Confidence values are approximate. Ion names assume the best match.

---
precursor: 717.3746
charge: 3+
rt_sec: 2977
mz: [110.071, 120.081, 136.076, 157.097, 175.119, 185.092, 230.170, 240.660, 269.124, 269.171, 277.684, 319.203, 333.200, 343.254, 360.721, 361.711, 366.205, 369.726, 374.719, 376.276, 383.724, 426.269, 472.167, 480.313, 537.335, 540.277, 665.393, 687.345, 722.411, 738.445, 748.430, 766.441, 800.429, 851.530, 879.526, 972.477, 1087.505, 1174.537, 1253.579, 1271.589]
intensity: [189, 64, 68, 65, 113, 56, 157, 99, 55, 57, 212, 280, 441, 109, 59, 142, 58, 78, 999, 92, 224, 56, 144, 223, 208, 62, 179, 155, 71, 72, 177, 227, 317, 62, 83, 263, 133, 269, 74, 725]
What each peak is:
175.119: y1 +R
540.277: y4 +TYT
687.345: y5 +F
800.429: y6 +I
972.477: y8 +GD
1087.505: y9 +D
1174.537: y10 +S
1271.589: y11 +P
343.254: b1 +[+229.1629]-I
480.313: b2 +H
240.660: b2²⁺
537.335: b3 +G
269.171: b3²⁺
665.393: b4 +Q
333.200: b4²⁺
766.441: b5 +T
383.724: b5²⁺
879.526: b6 +I
1253.579: y11-H2O
748.430: b5-H2O
374.719: b5-H2O²⁺
738.445: a5
851.530: a6
157.097: PS-CO internal
185.092: PS internal
472.167: PSDGD internal
110.071: imm(H)
120.081: imm(F)
136.076: imm(Y)
230.170: intact tag
Candidates, best first:
* [+229.1629]-IHGQTIPSDGDIFTYTR, probability 99%
Modifications: a TMT 6/10/11-plex tag on the N-terminus; Elemental formula: C93[13C]4H149N24[15N]O30; Monoisotopic mass: 2149.1007 Da; Explained intensity: 85%; Bond coverage: 13 of 16; Stretches of unproven order: G10-D11, T14-T16

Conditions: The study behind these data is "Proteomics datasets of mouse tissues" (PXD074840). This sample is of Mus musculus origin. Conditions of this sample: strain: C57BL/6N; sex: male and female mixed in TMT set. The peptides result from digestion with trypsin. Recorded with HCD fragmentation (instrument: Orbitrap Exploris 240).